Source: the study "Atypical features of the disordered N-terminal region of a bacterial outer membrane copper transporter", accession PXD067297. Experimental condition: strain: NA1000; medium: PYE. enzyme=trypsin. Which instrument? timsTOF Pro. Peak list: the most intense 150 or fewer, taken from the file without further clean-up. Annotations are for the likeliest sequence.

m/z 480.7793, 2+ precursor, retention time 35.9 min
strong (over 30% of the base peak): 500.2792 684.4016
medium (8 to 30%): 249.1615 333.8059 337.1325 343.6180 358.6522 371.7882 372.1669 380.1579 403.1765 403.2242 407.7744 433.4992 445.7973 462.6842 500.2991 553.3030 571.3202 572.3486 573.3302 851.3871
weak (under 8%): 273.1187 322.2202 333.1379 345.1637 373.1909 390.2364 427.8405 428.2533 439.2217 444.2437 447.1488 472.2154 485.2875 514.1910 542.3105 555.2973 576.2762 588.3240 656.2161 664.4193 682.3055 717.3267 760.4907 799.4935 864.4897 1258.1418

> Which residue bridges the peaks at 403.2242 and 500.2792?
Here the gap is 97.0550, a match for proline (P) with its residue mass of 97.0528.

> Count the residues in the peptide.
The peptide is 8 residues long.

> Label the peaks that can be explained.
249.16 = a2, 273.12 = y2-NH3, 390.24 = b3, 403.22 = y3, 500.28 = y4, 553.30 = y5-H2O, 571.32 = y5, 684.40 = y6

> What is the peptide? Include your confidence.
YILAPLDR
Estimated confidence: near certain, 99%